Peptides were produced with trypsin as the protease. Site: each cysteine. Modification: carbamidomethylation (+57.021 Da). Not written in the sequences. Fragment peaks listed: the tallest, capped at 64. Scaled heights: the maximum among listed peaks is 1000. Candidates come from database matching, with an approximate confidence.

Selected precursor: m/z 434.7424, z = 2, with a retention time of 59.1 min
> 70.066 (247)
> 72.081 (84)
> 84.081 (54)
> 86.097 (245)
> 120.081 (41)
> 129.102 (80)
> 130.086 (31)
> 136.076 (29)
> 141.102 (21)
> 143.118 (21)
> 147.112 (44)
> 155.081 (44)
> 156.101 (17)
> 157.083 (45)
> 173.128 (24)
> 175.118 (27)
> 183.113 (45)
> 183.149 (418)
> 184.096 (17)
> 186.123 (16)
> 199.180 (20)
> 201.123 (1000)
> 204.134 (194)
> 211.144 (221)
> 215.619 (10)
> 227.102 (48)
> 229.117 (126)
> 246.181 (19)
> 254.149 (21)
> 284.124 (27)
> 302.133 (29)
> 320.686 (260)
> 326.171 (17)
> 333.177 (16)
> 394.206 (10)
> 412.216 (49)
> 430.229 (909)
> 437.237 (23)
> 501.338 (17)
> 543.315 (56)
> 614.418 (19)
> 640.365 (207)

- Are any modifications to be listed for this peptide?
  No modifications to list.

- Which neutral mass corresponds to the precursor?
  With 1.00728 as the proton mass, (m/z − 1.00728) × 2 = 867.470 Da.

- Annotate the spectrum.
  immonium P (70.066) | immonium K-NH3 (84.081) | immonium L/I (86.097) | y1-H2O (129.102) | y1-NH3 (130.086) | y1 (147.112) | int(LP-CO) (183.149) | y2-H2O (186.123) | a2 (201.123) | y2 (204.134) | int(LP) (211.144) | y4++ (215.619) | int(PE) (227.102) | b2 (229.117) | int(PEG) (284.124) | y6++ (320.686) | b3 (326.171) | y3 (333.177) | y4-H2O (412.216) | y4 (430.229) | int(PIPE) (437.237) | y5 (543.315) | y6 (640.365)

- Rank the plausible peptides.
  DLPIPEGK (high)

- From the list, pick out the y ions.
  y1, y2, y3, y4, y5 and y6.

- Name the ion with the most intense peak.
  The signal at m/z 201.123 is annotated a2: the first 2 residues (DL), charge 1+, minus CO.